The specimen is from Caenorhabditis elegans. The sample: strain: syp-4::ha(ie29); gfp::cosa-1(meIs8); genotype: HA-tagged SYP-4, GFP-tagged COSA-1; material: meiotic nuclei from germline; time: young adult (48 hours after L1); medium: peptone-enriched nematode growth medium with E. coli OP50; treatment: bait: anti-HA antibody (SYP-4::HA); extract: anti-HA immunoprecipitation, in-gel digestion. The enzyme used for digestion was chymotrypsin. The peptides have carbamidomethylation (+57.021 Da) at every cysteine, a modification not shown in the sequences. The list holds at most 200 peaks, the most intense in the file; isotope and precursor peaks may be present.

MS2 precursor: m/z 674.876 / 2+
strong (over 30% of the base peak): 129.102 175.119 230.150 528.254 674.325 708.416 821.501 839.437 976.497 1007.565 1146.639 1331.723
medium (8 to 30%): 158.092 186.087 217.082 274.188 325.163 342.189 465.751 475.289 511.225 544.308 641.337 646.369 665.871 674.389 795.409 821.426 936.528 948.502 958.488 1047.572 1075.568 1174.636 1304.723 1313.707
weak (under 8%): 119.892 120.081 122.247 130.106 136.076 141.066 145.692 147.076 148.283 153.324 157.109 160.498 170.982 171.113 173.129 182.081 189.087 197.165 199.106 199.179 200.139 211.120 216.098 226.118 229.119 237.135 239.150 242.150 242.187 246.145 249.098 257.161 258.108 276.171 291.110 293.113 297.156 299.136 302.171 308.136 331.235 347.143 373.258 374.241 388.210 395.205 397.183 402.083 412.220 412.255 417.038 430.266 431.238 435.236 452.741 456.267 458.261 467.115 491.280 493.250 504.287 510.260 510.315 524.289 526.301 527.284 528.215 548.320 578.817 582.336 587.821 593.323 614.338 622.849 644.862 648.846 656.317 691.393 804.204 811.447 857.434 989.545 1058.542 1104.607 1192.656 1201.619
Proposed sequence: NARADLPTHVVR (prob. 99%)
Share of listed intensity explained: 52%; Bonds covered: 9 of 11; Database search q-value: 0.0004; Protein: Probable citrate synthase, mitochondrial (cts-1, P34575); Protein positions: 144-155; Protein's organism: Caenorhabditis elegans; Observed mass: 1347.737 Da; Cleavage: one end was not made by the enzyme; Residues whose order the peaks leave open: N1-A2, P7-T8
Fragment assignments:
y(1)-H2O+ 157.109
a(2)+ 158.092
internal PT-CO 171.113
y(1)+ 175.119
b(2)+ 186.087
internal PT 199.106
internal DL 229.119
internal HV 237.135
y(2)-NH3+ 257.161
y(2)+ 274.188
b(3)-NH3+ 325.163
b(3)+ 342.189
y(3)+ 373.258
internal PTHV 435.236
y(9)++ 504.287
y(4)+ 510.315
b(5)-NH3+ 511.225
b(5)+ 528.254
b(11)-H2O++ 578.817
y(10)++ 582.336
b(11)++ 587.821
b(6)+ 641.337
parent-H2O++ 665.871
y(6)-NH3+ 691.393
y(6)+ 708.416
a(8)+ 811.447
b(8)-H2O+ 821.426
y(7)+ 821.501
b(8)+ 839.437
y(8)+ 936.528
a(9)+ 948.502
b(9)-H2O+ 958.488
b(9)+ 976.497
y(9)-H2O+ 989.545
y(9)+ 1007.565
a(10)+ 1047.572
b(10)-NH3+ 1058.542
b(10)+ 1075.568
y(10)-NH3+ 1146.639
b(11)+ 1174.636